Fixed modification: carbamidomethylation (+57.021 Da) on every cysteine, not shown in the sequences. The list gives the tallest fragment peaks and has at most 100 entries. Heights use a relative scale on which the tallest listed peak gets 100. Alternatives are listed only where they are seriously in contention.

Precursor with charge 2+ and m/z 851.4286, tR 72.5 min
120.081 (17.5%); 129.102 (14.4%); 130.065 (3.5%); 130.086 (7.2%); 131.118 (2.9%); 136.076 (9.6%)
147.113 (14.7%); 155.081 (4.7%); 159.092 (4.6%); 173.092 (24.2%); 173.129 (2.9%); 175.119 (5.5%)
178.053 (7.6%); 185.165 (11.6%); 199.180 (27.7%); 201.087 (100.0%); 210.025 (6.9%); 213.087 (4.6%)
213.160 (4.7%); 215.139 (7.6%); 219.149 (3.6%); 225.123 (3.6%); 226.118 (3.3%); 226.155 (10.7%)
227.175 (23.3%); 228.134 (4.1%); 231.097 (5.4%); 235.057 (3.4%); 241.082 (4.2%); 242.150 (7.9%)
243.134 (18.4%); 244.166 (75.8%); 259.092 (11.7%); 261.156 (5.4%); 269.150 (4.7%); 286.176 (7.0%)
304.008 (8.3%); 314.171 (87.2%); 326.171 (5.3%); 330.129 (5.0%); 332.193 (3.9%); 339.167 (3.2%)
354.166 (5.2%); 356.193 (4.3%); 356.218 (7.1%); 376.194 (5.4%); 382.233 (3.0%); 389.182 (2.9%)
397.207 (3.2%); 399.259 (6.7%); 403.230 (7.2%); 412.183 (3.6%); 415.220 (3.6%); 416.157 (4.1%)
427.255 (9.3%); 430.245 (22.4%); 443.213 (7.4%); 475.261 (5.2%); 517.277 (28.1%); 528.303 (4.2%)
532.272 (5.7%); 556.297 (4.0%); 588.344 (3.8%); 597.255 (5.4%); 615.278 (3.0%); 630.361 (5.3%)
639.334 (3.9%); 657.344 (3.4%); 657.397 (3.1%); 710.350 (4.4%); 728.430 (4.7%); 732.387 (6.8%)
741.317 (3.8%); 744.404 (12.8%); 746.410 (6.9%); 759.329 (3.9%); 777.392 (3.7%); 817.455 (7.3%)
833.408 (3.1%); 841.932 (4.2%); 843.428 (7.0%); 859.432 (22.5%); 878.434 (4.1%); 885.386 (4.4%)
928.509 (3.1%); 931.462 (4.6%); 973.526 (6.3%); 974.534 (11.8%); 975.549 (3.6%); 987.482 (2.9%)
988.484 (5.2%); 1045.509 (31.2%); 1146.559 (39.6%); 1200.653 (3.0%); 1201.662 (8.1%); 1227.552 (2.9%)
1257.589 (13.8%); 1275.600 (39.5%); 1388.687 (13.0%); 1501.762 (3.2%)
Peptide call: AELLETWDNISWPK
Probability correct: 99%
Competing matches: none close
Molecular formula: C79H116N18O24; Intensity explained: 69%; Bonds covered: 12 of 13; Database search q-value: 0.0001; Protein match: NACHT, LRR and PYD domains-containing protein 13 (NLRP13, Q86W25); Taxon: Homo sapiens; Observed mass: 1700.843 Da
Interpreted peaks:
y_1 147.113
y_2 244.166
y_3 430.245
y_4 517.277
y_5 630.361
y_6 744.404
y_7 859.432
y_8 1045.509
y_9 1146.559
y_10 1275.600
y_11 1388.687
y_12 1501.762
b_2 201.087
b_3 314.171
b_4 427.255
b_5 556.297
b_6 657.344
b_7 843.428
y_1-H2O 129.102
y_1-NH3 130.086
y_2-H2O 226.155
y_10-H2O 1257.589
b_6-H2O 639.334
a_2 173.092
a_3 286.176
a_4 399.259
a_5 528.303
internal LL-CO 199.180
internal ET-H2O 213.087
internal EL-CO 215.139
internal EL-H2O 225.123
internal LL 227.175
internal NI 228.134
internal ET 231.097
internal EL 243.134
internal ELL 356.218
internal WDN 416.157
imm W 159.092
Probable co-eluting peptide: EELQNLIQSLEAANK, 2+, precursor 850.45. Ions: b_2 259.092, y_2 261.156, y_3 332.193, y_4 403.230, y_5 532.272, y_7 732.387, y_9 973.526, y_11 1200.653

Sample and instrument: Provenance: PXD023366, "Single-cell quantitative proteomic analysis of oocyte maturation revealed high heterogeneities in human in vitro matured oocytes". Sample origin: Homo sapiens. Sample details: material: oocyte (single cell); time: metaphase II; treatment: in vitro maturation. Proteins were cut into peptides with trypsin. How were the spectra acquired? On Q Exactive HF, using HCD.